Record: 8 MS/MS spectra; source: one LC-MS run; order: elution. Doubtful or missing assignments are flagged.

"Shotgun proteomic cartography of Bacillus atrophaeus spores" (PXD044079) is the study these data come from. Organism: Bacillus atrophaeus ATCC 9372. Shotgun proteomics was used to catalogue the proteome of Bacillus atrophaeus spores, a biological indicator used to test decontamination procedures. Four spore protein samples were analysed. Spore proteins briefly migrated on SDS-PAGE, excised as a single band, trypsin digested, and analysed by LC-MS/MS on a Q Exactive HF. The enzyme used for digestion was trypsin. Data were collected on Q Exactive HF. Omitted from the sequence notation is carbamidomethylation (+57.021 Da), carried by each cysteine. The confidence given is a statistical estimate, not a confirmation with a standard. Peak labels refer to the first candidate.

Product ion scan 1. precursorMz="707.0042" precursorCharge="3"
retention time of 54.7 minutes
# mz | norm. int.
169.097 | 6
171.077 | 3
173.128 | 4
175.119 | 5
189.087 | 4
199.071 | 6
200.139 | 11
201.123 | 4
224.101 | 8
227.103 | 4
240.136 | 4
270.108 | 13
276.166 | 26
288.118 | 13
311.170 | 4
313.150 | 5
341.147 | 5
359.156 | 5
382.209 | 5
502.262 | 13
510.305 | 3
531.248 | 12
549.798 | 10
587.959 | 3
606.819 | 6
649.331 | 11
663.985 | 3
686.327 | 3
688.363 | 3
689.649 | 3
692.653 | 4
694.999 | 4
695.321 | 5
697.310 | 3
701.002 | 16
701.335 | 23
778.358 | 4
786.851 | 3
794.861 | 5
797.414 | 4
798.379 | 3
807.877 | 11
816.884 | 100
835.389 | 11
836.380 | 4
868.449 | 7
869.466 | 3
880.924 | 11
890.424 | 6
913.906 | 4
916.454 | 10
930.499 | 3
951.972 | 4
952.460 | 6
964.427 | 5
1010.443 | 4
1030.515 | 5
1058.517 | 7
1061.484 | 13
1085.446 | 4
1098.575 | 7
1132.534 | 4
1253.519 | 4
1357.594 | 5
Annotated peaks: none
Plausible peptides: no peptide assigned

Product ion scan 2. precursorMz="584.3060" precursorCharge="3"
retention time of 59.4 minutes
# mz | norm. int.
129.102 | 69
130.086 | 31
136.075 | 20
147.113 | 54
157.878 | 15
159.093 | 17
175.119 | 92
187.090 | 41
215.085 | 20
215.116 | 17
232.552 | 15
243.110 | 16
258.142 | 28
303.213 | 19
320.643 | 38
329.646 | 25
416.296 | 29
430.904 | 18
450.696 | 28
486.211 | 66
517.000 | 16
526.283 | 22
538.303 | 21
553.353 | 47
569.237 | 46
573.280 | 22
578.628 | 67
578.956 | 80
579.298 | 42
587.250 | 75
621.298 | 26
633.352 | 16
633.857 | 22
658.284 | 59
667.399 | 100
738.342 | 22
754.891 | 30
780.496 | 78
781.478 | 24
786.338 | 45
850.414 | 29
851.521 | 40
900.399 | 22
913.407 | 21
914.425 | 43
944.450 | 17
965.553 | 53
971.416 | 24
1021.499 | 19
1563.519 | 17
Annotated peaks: 175.12 y1, 303.21 y2, 416.30 y3, 553.35 y4, 667.40 y5, 780.50 y6, 851.52 y7, 965.55 y8, 633.35 y11++, 486.21 b5, 587.25 b6, 658.28 b7, 786.34 b8, 900.40 b9, 971.42 b10, 569.24 b6-H2O, 578.63 precursor-NH3+++, 243.11 internal QN, 633.86 y11++ M+1
Plausible peptides:
1) M(ox)ID(-h2o)GATAQNALNHIKR (low)

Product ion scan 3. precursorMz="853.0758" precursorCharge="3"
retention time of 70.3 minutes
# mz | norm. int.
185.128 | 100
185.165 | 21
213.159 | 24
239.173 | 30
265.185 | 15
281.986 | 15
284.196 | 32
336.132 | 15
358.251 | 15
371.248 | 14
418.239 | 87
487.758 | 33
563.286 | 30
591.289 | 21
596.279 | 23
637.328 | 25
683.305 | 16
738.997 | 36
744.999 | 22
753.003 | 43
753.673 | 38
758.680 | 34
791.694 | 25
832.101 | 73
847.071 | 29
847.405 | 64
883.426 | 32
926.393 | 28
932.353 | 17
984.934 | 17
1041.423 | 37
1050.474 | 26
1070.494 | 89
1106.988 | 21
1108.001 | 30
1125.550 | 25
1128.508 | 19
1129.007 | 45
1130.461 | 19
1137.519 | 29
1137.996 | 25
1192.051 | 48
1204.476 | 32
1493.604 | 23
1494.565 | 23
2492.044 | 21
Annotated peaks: 418.24 y3, 487.76 y8++, 637.33 y11++, 1137.52 y21++, 758.68 y21+++, 185.13 b2, 284.20 b3, 1070.49 b21++, 1192.05 b23++, 1128.51 y21-H2O++, 1129.01 y21-NH3++, 1125.55 b22-H2O++, 847.07 precursor-H2O+++, 847.41 precursor-NH3+++, 185.17 internal LV-CO, 213.16 internal LV
Plausible peptides:
1) ALVPSGASTGEYEAVELRDGDKDR, carrying a sodium ion in place of a proton (+21.982 Da) at an undetermined site (low)

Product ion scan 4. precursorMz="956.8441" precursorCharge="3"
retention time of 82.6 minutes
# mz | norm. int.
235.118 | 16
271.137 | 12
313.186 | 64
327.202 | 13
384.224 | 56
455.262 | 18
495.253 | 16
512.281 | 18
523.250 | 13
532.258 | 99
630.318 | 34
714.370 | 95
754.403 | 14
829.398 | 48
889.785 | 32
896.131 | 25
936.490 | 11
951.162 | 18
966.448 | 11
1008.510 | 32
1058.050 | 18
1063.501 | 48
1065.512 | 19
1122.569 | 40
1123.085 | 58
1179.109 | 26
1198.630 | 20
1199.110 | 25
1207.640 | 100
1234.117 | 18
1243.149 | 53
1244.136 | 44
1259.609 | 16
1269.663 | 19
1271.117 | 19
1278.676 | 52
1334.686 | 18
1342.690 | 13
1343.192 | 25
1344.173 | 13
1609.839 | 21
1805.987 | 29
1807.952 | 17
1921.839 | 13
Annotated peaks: 714.37 y6, 829.40 y7, 966.45 y8, 1063.50 y9, 532.26 y9++, 1259.61 y11, 630.32 y11++, 1008.51 y18++, 1058.05 y19++, 1122.57 y20++, 1179.11 y21++, 1207.64 y22++, 1243.15 y23++, 1278.68 y24++, 1342.69 y25++, 313.19 b3, 384.22 b4, 455.26 b5, 512.28 b6, 754.40 b8, 1805.99 b18, 1198.63 y22-H2O++, 1199.11 y22-NH3++, 1269.66 y24-H2O++, 495.25 b6-NH3, 951.16 precursor-NH3+++, 235.12 internal PH, 271.14 internal QAA, 1343.19 y25++ M+1
Plausible peptides:
1) ALQAAGLEVTAIRDVTPVPHN(deam)GCRPPK (high)

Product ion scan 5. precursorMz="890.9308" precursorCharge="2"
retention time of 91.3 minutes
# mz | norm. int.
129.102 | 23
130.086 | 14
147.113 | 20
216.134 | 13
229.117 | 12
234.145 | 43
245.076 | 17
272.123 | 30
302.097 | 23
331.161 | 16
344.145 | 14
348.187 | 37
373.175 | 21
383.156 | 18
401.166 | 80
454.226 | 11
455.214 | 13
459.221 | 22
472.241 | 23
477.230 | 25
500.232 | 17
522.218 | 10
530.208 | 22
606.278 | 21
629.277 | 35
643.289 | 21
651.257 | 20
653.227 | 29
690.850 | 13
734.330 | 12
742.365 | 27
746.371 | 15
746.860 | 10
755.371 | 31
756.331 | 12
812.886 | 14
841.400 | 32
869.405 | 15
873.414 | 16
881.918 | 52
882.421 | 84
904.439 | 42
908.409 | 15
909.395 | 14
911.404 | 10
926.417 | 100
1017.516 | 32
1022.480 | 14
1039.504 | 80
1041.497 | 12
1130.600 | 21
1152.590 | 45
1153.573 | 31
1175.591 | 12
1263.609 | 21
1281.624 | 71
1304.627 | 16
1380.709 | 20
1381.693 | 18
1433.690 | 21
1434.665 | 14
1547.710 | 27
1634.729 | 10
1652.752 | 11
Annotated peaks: none
Plausible peptides: not identified

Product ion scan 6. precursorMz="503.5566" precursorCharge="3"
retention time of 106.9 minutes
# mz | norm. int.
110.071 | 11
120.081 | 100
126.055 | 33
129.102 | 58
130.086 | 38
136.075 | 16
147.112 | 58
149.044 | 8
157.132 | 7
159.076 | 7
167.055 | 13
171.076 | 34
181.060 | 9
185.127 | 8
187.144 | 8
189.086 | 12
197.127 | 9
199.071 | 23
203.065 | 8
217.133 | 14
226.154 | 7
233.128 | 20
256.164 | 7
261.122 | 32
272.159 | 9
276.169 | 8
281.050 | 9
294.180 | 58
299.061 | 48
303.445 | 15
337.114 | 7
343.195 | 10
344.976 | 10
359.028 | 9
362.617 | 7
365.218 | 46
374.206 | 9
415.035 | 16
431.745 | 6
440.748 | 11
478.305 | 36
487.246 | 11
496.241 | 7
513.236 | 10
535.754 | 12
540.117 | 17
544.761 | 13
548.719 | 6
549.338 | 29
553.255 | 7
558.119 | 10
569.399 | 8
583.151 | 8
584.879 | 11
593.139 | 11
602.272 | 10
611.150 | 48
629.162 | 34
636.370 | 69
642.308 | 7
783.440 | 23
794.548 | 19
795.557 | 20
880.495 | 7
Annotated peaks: 147.11 y1, 294.18 y2, 365.22 y3, 478.31 y4, 549.34 y5, 636.37 y6, 783.44 y7, 880.50 y8, 440.75 y8++, 558.12 b5, 629.16 b6, 129.10 y1-H2O, 130.09 y1-NH3, 276.17 y2-H2O, 431.75 y8-H2O++, 199.07 b2-H2O, 540.12 b5-H2O, 611.15 b6-H2O, 189.09 a2, 157.13 internal AL-CO, 159.08 internal SA, 185.13 internal AL, 256.16 internal ALA, 272.16 internal SAL, 343.20 internal SALA, 120.08 imm. F
Plausible peptides:
1) ESSDDAPFSALAFK and an aluminium ion in place of three protons (+23.958 Da), position not fixed by the fragments (fairly high)

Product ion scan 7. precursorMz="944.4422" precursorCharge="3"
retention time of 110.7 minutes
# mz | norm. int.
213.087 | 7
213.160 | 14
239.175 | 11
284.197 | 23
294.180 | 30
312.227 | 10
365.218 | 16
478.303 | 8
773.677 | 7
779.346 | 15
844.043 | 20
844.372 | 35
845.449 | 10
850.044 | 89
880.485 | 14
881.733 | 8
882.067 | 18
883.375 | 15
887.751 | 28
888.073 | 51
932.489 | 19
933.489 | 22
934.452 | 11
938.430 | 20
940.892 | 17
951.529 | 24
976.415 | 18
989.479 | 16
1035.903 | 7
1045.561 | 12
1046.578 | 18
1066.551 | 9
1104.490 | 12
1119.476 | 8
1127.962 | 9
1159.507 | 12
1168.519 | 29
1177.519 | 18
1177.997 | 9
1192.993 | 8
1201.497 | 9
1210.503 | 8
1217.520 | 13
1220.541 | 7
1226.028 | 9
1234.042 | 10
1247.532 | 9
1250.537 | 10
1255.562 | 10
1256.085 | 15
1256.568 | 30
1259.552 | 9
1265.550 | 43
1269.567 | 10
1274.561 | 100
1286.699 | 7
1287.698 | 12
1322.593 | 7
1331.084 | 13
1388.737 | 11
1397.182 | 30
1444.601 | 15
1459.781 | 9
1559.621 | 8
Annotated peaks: 294.18 y2, 365.22 y3, 478.30 y4, 880.49 y8, 951.53 y9, 1066.55 y10, 1168.52 y21++, 1226.03 y22++, 1274.56 y23++, 850.04 y23+++, 1331.08 y24++, 284.20 b3, 883.38 b16++, 940.89 b17++, 976.42 b18++, 1177.52 b22++, 1234.04 b23++, 1269.57 b24++, 1159.51 y21-H2O++, 1217.52 y22-NH3++, 1265.55 y23-H2O++, 1322.59 y24-NH3++, 938.43 precursor-H2O+++, 213.09 internal PD
Plausible peptides:
1) GILPDSNEEVVRESSDDAPFSALAFK and a potassium ion in place of a proton (+37.956 Da), position not fixed by the fragments (low)

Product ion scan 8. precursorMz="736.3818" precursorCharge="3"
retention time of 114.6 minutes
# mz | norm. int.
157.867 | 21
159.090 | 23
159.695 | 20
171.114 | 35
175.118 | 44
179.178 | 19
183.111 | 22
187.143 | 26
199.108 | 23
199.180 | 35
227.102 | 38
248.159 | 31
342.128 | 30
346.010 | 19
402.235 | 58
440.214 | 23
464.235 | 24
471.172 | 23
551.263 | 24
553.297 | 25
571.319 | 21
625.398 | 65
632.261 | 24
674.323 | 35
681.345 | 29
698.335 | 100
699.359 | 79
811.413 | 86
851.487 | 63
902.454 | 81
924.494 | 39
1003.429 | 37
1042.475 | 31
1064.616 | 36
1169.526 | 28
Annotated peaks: 248.16 y2, 464.24 y4, 551.26 y5, 698.34 y6, 811.41 y7, 924.49 y8, 699.36 b6, 1169.53 b10, 440.21 b4-NH3, 553.30 b5-NH3, 681.35 b6-H2O, 342.13 internal PED, 471.17 internal EPED
Plausible peptides:
1) QTLNIEPEDELILFSSETK at M+1 (fairly high)